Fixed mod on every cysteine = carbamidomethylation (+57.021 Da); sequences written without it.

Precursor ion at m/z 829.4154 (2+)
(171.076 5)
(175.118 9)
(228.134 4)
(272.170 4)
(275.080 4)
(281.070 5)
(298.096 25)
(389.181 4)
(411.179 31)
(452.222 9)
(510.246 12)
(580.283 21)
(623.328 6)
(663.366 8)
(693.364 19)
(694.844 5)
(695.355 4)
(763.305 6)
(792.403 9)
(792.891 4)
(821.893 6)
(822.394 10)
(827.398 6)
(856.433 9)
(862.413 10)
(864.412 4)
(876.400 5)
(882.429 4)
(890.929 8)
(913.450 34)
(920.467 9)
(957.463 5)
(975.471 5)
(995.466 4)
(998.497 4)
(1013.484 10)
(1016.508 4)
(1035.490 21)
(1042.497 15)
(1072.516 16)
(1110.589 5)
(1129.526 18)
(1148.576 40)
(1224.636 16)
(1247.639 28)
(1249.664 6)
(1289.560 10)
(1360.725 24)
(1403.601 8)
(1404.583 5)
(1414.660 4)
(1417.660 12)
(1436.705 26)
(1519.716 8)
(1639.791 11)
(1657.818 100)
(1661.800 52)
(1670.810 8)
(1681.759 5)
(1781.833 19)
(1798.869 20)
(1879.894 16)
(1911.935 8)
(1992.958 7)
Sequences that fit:
- CHLVIDEQPLMFR | 99%
Mods: only the fixed ones
Chemical formula: C73H116N20O20S2
Theoretical neutral mass: 1656.8116 Da
Error: +2.8 ppm
Bond coverage: 7 of 12
Protein: LIM and senescent cell antigen-like-containing domain protein 2 (LIMS2, Q7Z4I7)
Position in protein: 143-155
Organism: Homo sapiens
Residues the ladder does not order: C1-H2, E7-Q8, P9-F12
Annotated peaks:
y1 175.118
y5 663.366
y7 920.467
y8 1035.490
y9 1148.576
y10 1247.639
y11 1360.725
b2 298.096
b3 411.179
b4 510.246
b5 623.328
b8 995.466
y7-NH3(2+) 452.222
precursor 1657.818

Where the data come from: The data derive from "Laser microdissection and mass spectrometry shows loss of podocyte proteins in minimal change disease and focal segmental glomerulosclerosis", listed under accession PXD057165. Sample organism: Homo sapiens. Experimental condition: material: kidney glomeruli (laser-microdissected, FFPE biopsy); clinical group: membranous nephropathy. The digest was prepared with trypsin. Analysis was carried out on Q Exactive.